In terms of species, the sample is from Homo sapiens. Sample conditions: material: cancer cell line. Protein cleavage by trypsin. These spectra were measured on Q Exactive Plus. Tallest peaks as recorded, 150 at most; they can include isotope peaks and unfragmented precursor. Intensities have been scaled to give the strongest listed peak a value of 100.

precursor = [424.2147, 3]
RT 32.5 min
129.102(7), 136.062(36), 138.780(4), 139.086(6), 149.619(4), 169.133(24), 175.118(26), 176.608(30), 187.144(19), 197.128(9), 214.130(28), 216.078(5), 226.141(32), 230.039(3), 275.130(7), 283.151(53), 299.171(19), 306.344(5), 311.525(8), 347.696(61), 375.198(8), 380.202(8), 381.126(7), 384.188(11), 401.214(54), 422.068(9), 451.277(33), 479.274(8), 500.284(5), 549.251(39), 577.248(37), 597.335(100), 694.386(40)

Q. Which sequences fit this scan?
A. RGS(ph)PVPPVPER (confident)

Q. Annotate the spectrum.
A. int PV-CO (169.133), y1 (175.118), int PV (197.128), b2 (214.130), b3-H3PO4 (283.151), y5++ (299.171), y6++ (347.696), b4-H3PO4 (380.202), b3 (381.126), y3-NH3 (384.188), y3 (401.214), b5-H3PO4 (479.274), y4 (500.284), y10-NH3++ (549.251), b5 (577.248), y5 (597.335), y6 (694.386)

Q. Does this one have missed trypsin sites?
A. The enzyme failed to cut after R1, giving a count of 1.